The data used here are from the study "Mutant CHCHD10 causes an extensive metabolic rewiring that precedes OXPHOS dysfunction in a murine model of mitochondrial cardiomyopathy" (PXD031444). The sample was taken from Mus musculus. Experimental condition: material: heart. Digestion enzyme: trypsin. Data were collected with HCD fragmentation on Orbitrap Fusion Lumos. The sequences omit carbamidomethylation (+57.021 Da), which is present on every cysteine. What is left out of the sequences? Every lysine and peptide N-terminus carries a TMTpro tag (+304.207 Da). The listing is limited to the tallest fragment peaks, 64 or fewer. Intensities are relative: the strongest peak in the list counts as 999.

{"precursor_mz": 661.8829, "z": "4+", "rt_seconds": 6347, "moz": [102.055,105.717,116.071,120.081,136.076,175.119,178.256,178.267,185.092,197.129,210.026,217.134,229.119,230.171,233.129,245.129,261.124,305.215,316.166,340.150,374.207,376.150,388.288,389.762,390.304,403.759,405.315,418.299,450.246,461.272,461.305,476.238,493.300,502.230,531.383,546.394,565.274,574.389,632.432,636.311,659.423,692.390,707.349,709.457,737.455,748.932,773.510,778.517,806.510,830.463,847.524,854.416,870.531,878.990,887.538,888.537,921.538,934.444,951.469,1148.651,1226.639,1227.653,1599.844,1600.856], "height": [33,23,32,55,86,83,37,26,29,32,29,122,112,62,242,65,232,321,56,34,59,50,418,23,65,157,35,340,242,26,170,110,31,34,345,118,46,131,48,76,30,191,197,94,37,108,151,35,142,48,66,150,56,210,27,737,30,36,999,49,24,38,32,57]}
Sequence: LLEIDPYLKPFAADFQR [high, 99%]
Mods: only the fixed ones | Calculated mass: 2643.4922 Da | Bonds covered: 14 of 16 | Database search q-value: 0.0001 | Observed mass: 2643.502 Da
Fragment matches: 951.469 y8, 888.537 b5, 531.383 b2, 418.299 b1, 305.215 cleaved tag, 450.246 y3, 233.129 int(PY-CO), 261.124 int(PY), 878.990 y12 2+, 707.349 y6, 692.390 y9 2+, 773.510 b4, 854.416 y7, 806.510 int(PYLK), 217.134 int(PF-CO), 546.394 int(LK), 229.119 int(ID), 476.238 y8 2+, 748.932 y10 2+, 709.457 int(YLK), 136.076 imm Y, 175.119 y1, 636.311 y5, 847.524 b9 2+, 390.304 a1, 245.129 int(PF), 374.207 int(PYL), 870.531 b5-H2O, 316.166 int(PFA), 120.081 imm F, 376.150 int(DPY), 1148.651 b7, 830.463 y11 2+, 632.432 a3, 565.274 y4, 934.444 y8-NH3, 502.230 int(PFAAD), 102.055 imm E, 887.538 b10-NH3 2+